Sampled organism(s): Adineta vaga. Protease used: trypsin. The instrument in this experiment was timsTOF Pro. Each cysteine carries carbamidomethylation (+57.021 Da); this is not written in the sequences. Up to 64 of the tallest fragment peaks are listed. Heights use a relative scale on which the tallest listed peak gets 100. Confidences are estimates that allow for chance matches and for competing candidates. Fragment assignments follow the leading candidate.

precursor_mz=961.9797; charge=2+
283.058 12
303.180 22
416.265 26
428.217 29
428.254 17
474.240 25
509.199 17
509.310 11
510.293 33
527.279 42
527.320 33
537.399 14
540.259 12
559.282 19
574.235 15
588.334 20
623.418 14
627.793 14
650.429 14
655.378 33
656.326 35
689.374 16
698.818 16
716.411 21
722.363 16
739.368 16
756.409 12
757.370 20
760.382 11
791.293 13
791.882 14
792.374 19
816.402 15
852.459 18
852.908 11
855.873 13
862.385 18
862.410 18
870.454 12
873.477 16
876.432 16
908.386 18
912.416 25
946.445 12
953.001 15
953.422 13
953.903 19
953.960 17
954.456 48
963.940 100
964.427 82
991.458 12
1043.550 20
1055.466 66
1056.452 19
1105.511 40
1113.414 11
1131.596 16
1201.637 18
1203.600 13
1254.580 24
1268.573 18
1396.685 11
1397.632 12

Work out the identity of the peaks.
y2 +QR 303.180
y3 +I 416.265
y6 +SNV 716.411
y7 +C 876.432
y8 +D 991.458
y9 +N 1105.511
y10 +Y 1268.573
y11++ +Q 698.818
y13++ +SV 791.882
b4 428.254
b5 +V 527.320
b6 +Q 655.378
b5-H2O 509.310
b5-NH3 510.293

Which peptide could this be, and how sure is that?
NLLSVQYNDCSNVIQR
ID confidence: confident

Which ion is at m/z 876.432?
The peak at m/z 876.432 comes from y7, that is, the last 7 residues (CSNVIQR), charge 1+.

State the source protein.
FIST C-domain domain-containing protein (XAT740_LOCUS40646, A0A815UTR4, Adineta ricciae), residues 633 to 648; it is shared, with other genes numbering 1.